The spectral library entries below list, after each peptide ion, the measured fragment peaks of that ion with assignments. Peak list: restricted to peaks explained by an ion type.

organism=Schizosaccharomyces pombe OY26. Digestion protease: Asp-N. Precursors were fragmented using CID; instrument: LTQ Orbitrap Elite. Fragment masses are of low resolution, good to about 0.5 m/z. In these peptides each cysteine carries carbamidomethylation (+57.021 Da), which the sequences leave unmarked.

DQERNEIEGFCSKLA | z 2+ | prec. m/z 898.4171
578.29 -- 6 [y5], 744.26 -- 4 [a6], 772.35 -- 41 [b6], 773.41 -- 14 [b6 13C], 782.42 -- 14 [y7], 783.42 -- 6 [y7 13C], 841.37 -- 55 [y14++], 854.23 -- 100 [b14++], 857.38 -- 7 [a7], 911.52 -- 5 [y8],
1014.42 -- 44 [b8], 1015.44 -- 29 [b8 13C], 1071.38 -- 11 [b9], 1072.41 -- 8 [b9 13C], 1218.55 -- 43 [b10], 1219.56 -- 22 [b10 13C], 1378.53 -- 26 [b11], 1379.56 -- 12 [b11 13C], 1448.69 -- 6 [b12-NH3], 1465.66 -- 19 [b12],
1466.61 -- 12 [b12 13C]
Est. probability: 0.99

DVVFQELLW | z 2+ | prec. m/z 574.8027
205.05 -- 43 [y1], 215.16 -- 13 [b2], 314.20 -- 11 [b3], 318.32 -- 22 [y2], 431.44 -- 12 [y3], 461.21 -- 17 [b4], 589.26 -- 11 [b5], 688.39 -- 8 [y5], 718.57 -- 23 [b6], 831.62 -- 32 [b7],
835.35 -- 12 [y6], 926.56 -- 8 [b8-H2O], 927.60 -- 13 [b8-NH3], 944.48 -- 100 [b8], 945.51 -- 23 [b8 13C]
Est. probability: 0.99

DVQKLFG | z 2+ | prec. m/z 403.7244
119.97 -- 4 [F immonium], 187.01 -- 46 [a2], 215.02 -- 32 [b2], 223.04 -- 12 [y2], 296.69 -- 9 [y5++], 326.03 -- 3 [b3-NH3], 343.19 -- 16 [b3], 366.18 -- 20 [b6++], 464.27 -- 22 [y4], 471.22 -- 3 [b4],
566.26 -- 5 [b5-H2O], 575.31 -- 12 [y5-NH3], 584.28 -- 29 [b5], 592.29 -- 100 [y5], 593.38 -- 6 [y5 13C], 713.41 -- 3 [b6-H2O], 731.43 -- 7 [b6]
Est. probability: 0.99

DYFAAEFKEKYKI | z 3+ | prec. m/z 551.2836
251.03 -- 19 [a2], 279.05 -- 6 [b2], 426.22 -- 2 [b3], 513.21 -- 10 [y12+++], 578.48 -- 15 [y9++], 614.26 -- 39 [y10++], 687.77 -- 100 [y11++]
Est. probability: 0.99